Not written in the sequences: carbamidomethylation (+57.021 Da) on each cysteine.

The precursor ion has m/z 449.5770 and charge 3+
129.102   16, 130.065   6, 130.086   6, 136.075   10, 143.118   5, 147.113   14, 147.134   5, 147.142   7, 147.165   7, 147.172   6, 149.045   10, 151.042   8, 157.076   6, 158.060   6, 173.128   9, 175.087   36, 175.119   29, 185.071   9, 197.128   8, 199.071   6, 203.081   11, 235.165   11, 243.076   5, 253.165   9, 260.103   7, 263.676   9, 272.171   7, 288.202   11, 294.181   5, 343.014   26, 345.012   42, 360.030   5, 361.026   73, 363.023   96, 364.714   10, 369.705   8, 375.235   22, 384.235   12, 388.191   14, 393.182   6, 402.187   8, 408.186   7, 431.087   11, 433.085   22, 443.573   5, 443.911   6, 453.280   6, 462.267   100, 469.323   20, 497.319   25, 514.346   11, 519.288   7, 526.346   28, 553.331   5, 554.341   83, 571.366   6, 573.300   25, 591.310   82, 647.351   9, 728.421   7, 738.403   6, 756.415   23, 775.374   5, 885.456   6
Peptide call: LRGGLGW(+15.99)ESSLR
Estimated confidence: high, 90%
Formula: C58H95N19O18 | Monoisotopic mass: 1345.7102 Da | Cleavages seen: 8 of 11 | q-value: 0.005 | Stretches of unproven order: L1-G4
Peak labels: 175.119 y1, 288.202 y2, 375.235 y3, 462.267 y4, 591.310 y5, 384.235 b4, 497.319 b5, 554.341 b6, 756.415 b7, 885.456 b8, 573.300 y5-H2O, 775.374 y6-H2O, 388.191 y6-H2O^2+, 253.165 b2-NH3, 738.403 b7-H2O, 369.705 b7-H2O^2+, 469.323 a5, 526.346 a6, 728.421 a7, 443.573 prec-H2O^3+, 260.103 int. GW(+15.99), 443.911 prec-H2O^3+ 13C

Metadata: In terms of species, the sample is from Homo sapiens. DNMT3A1(1-427):H3Kc36me2 nucleosome complex cross-linked with EDC/sulfo-NHS, high-MW SDS-PAGE bands excised, trypsin digested, StageTip desalted; EASY-Spray 50 cm C18 nanoLC, Orbitrap Fusion Lumos, DDA, HCD, high/high acquisition. Recorded for this sample: material: recombinant DNMT3A1 (1-427) in complex with H3Kc36me2 nucleosomes; treatment: EDC/sulfo-NHS cross-linking; extract: gel bands above DNMT3A1 1-427, tryptic digest. Protein digestion was performed with trypsin. Instrument for these spectra: Orbitrap Fusion Lumos.